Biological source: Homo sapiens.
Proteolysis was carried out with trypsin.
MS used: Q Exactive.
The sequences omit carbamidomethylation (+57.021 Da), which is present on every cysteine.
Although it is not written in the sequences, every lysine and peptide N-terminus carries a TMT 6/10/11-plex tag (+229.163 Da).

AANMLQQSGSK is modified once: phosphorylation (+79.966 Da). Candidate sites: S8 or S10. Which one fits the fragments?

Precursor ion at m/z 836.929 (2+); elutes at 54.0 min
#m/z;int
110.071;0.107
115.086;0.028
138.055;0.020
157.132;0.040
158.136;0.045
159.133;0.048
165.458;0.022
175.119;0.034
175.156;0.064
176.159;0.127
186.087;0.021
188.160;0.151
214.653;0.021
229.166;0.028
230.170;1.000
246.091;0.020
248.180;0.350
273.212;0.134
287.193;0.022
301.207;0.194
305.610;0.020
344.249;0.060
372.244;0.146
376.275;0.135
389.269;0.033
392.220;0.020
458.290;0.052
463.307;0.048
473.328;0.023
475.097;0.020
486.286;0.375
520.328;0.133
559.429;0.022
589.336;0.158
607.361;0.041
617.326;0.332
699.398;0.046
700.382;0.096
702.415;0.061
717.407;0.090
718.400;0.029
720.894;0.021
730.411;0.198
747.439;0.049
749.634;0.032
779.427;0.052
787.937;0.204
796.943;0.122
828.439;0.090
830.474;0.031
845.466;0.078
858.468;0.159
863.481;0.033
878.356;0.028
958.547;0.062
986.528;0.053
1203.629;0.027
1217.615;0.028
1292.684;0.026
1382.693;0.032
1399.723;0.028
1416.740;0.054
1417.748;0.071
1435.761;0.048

S8 carries the modification: AANMLQQS(+79.97)GSK. The ions y2 at 463.307 and y3 at 520.328 fit S8 and not S10.

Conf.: 99%
Peak labels: 376.275 (y1) | 463.307 (y2) | 520.328 (y3) | 301.207 (b1) | 372.244 (b2) | 486.286 (b3) | 617.326 (b4) | 730.411 (b5) | 858.468 (b6) | 986.528 (b7) | 717.407 (y5-98) | 845.466 (y6-98) | 958.547 (y7-98) | 1203.629 (y9-98) | 273.212 (a1) | 344.249 (a2) | 458.290 (a3) | 589.336 (a4) | 702.415 (a5) | 830.474 (a6) | 787.937 (p-98^2) | 186.087 (int AN) | 246.091 (int NM) | 230.170 (intact tag)